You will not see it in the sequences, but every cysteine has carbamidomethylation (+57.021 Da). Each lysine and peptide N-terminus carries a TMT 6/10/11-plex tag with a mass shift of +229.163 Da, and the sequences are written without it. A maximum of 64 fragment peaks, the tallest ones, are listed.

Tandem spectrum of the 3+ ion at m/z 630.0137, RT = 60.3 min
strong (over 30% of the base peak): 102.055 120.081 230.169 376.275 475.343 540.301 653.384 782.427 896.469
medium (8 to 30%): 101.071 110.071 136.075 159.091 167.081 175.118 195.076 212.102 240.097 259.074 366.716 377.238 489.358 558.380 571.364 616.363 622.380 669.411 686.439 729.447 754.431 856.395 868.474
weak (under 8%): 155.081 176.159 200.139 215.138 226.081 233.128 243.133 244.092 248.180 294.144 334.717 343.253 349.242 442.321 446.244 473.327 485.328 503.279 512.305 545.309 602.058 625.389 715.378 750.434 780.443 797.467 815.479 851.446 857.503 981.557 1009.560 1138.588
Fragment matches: {"y1 +K": 376.275, "y2 +V": 475.343, "y3 +M[Oxidation]": 622.380, "y4 +Q": 750.434, "b1 +F": 377.238, "b2 +Y": 540.301, "b3 +L": 653.384, "b4 +E": 782.427, "b5 +N": 896.469, "b6 +L": 1009.560, "b7 +E": 1138.588, "y3-CH4SO": 558.380, "y4-CH4SO": 686.439, "y5-CH4SO": 815.479, "a1": 349.242, "a2": 512.305, "a3": 625.389, "a4": 754.431, "a5": 868.474, "a6": 981.557, "internal LE-CO": 215.138, "internal EN-H2O": 226.081, "internal LE": 243.133, "internal EN": 244.092, "immonium Q": 101.071, "immonium E": 102.055, "immonium F": 120.081, "immonium Y": 136.075, "cleaved tag": 230.169}
Best candidate: FYLENLEQM[Oxidation]VK (near certain)
Calculated mass: 1887.0218 Da; Matched intensity: 71%; Backbone bonds with an ion: 10 of 10; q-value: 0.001; Protein: Nucleolar complex protein 3 homolog (NOC3L, Q8WTT2); Species: Homo sapiens; Order not fixed by the main ion series: none

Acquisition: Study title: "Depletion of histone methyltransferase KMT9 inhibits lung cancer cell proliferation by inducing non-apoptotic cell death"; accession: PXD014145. Source species: Homo sapiens. Conditions of this sample: strain: A549; material: cells; time: 3 days after transfection; medium: DMEM with 10% fetal calf serum; mixed conditions: siControl and siKMT9alpha knock-down, 4 replicates each. The proteins were cleaved with trypsin. Tandem mass spectra were obtained on Q Exactive by means of HCD fragmentation.